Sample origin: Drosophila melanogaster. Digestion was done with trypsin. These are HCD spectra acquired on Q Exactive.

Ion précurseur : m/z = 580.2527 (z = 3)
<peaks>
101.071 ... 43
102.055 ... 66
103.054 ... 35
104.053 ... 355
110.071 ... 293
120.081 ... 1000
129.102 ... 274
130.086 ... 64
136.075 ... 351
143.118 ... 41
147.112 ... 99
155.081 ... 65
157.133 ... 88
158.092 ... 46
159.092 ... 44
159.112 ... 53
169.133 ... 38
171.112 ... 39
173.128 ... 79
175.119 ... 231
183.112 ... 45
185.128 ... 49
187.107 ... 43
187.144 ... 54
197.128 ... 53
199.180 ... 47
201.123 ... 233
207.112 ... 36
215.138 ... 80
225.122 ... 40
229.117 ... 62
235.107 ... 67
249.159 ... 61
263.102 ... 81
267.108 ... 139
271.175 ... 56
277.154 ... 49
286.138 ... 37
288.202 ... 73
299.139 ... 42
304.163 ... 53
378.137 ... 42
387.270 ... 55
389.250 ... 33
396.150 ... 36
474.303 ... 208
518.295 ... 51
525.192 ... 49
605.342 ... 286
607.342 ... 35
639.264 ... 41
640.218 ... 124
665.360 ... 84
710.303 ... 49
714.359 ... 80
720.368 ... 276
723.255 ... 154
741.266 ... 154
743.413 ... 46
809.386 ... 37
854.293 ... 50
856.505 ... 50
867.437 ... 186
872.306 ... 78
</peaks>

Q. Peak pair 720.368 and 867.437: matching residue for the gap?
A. They sit 147.069 apart, and that matches phenylalanine (F) (residue mass 147.068).

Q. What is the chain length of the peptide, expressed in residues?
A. Number of residues: 14.

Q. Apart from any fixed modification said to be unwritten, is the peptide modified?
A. No, none to report.

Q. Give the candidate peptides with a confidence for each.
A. HEEEDTMFDMSVLR
Est. probability: 0.99

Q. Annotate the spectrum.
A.
102.06,Imm-E
104.05,Imm-M
110.07,Imm-H
120.08,Imm-F
158.09,y1-NH3+
159.11,internal-SV-CO
175.12,y1+
187.11,internal-SV
263.10,b4++
267.11,b2+
271.18,y2-NH3+
288.20,y2+
378.14,b3-H2O+
387.27,y3+
396.15,b3+
474.30,y4+
525.19,b4+
605.34,y5+
640.22,b5+
720.37,y6+
723.26,b6-H2O+
741.27,b6+
854.29,b7-H2O+
867.44,y7+
872.31,b7+

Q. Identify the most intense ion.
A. At m/z 120.081 the ion is Imm-F, which denotes the immonium ion of phenylalanine.

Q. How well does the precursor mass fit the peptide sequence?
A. theoretical_mz=580.2519; error=+1.4 ppm.